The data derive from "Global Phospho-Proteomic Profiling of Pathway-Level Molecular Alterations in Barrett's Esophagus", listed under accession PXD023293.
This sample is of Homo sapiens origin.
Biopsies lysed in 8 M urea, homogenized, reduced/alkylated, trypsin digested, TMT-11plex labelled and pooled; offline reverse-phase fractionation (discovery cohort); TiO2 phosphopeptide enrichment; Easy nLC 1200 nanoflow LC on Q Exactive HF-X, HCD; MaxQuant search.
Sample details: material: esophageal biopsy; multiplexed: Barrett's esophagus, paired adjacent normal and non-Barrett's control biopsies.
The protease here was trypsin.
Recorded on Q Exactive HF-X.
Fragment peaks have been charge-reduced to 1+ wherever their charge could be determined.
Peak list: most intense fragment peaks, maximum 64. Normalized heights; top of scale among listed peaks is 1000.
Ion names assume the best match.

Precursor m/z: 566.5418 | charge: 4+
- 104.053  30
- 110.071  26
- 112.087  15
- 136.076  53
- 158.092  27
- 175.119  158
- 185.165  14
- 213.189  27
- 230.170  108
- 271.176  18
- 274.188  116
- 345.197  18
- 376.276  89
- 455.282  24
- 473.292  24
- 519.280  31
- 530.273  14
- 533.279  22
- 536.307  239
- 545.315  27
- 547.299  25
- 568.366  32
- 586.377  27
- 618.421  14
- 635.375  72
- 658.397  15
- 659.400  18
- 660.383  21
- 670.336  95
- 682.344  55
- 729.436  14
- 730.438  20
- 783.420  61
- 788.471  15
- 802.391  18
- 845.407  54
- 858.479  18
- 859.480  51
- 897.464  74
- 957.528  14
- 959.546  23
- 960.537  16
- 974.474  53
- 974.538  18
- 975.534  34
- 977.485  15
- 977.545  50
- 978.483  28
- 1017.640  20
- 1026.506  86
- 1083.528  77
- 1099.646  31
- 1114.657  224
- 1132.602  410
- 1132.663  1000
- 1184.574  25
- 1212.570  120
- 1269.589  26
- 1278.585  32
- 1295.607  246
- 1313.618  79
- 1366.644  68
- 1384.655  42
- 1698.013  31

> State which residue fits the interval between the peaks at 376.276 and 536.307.
Gap 160.031: cysteine (C) with carbamidomethylation, residue mass 160.031.

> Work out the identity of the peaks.
immonium M = 104.05, immonium H = 110.07, intact tag = 230.17, y1 = 376.28, y2-17 = 519.28, b3 = 533.28, y2 = 536.31, y3 = 635.38, b4 = 670.34, b5 = 783.42, b6 = 897.46, b7 = 1026.51, b8 = 1083.53, a9 = 1184.57, b9 = 1212.57, b10-18 = 1295.61, b10 = 1313.62, b11-18 = 1366.64, b11 = 1384.66

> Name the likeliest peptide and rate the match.
(+229.16)-SSEHINEGETAMLVC(+57.02)K(+229.16), probability 99%

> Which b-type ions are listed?
b3, b4, b5, b6, b7, b8, b9, b10 and b11.

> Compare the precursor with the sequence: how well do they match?
We calculate m/z 566.5420, so the error is -0.4 ppm.

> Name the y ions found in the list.
y1, y2 and y3.

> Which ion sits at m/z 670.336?
At m/z 670.336 the ion is b4, which denotes the first 4 residues (SSEH), charge 1+.